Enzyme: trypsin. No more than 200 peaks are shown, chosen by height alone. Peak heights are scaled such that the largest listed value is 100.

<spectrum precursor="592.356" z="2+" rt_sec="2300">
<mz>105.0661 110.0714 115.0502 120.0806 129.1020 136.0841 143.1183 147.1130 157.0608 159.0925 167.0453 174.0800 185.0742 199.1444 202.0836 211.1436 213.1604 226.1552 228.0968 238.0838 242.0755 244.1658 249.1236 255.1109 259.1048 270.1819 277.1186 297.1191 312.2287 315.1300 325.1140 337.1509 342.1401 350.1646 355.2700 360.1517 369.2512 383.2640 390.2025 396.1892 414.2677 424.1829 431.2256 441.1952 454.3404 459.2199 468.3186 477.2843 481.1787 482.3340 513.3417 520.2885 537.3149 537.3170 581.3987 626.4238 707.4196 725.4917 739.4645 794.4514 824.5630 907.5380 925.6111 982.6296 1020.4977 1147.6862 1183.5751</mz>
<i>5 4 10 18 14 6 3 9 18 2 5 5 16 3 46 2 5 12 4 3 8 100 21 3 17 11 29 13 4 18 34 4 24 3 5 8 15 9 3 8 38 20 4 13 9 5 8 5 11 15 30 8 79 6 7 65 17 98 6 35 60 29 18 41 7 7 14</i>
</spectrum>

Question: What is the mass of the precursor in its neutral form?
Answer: Taking the proton mass 1.00728 off the m/z and then multiplying by 2 gives 1182.697 Da.

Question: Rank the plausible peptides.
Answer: SNGTVVLVGLPK (high, 99%)

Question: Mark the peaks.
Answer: 129.1020 -> y(1)-H2O; 147.1130 -> y(1); 199.1444 -> int VV; 202.0836 -> b(2); 211.1436 -> int LP; 213.1604 -> int VL; 226.1552 -> y(2)-H2O; 242.0755 -> b(3)-NH3; 244.1658 -> y(2); 259.1048 -> b(3); 270.1819 -> int LVG; 312.2287 -> int VVL; 342.1401 -> b(4)-H2O; 360.1517 -> b(4); 369.2512 -> int VLVG; 383.2640 -> int LVGL; 414.2677 -> y(4); 431.2256 -> a(5); 459.2199 -> b(5); 513.3417 -> y(5); 626.4238 -> y(6); 725.4917 -> y(7); 824.5630 -> y(8); 925.6111 -> y(9); 982.6296 -> y(10)

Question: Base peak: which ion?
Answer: m/z: 244.1658 | Ion: y(2) | Description: the last 2 residues (PK), charge 1+

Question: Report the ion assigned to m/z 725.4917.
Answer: m/z 725.4917 = y(7); the last 7 residues (VLVGLPK), charge 1+.